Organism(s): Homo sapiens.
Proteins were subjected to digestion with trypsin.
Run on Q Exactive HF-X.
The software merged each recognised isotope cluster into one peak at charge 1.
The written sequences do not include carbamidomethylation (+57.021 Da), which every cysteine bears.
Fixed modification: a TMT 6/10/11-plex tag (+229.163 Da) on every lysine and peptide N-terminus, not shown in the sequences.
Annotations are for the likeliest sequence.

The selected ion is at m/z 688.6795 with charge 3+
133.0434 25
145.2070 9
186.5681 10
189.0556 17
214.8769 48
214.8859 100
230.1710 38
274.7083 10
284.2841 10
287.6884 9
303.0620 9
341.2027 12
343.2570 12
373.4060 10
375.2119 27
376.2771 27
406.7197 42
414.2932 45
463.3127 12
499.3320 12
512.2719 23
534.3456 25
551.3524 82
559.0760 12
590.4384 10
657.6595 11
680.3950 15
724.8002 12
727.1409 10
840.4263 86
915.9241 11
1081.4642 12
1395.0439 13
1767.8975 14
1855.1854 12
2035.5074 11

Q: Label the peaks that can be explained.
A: 133.0434 immonium C(cam), 230.1710 cleaved tag, 343.2570 b1, 376.2771 y1, 414.2932 b2, 534.3456 y3, 551.3524 b3, 680.3950 b4, 840.4263 b5

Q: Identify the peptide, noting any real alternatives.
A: LAHECLSQSCDSAK
Reliability: 0.99
Alternative assignments: nothing close

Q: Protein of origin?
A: Mediator of RNA polymerase II transcription subunit 29 (MED29, Q9NX70), residues 122 to 135.

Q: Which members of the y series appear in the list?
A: y1 and y3.

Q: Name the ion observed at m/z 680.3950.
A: m/z 680.3950 is b4: the first 4 residues (LAHE), charge 1+.

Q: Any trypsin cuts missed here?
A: It has none.